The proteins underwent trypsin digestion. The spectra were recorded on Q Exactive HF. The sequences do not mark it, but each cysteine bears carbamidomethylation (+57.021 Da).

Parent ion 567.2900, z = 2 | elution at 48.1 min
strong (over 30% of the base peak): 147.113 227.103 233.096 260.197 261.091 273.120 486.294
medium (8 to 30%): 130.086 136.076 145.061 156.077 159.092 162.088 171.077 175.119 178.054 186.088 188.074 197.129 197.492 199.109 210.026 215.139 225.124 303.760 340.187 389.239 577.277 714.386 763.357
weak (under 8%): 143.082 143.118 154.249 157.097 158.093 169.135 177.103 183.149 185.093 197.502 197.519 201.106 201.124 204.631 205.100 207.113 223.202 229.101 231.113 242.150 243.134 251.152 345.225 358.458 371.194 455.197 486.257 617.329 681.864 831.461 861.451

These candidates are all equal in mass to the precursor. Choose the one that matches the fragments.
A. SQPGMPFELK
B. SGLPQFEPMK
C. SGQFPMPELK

Candidate C, SGQFPMPELK. Matched b and y ion counts: 3 for A, 2 for B and 9 for C.

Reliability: 99%
Matched peaks:
130.086 y1-17
145.061 b2
147.113 y1
260.197 y2
273.120 b3
340.187 int. PEL
389.239 y3
455.197 int. PMPE
486.257 y8-18^2+
486.294 y4
617.329 y5
714.386 y6
861.451 y7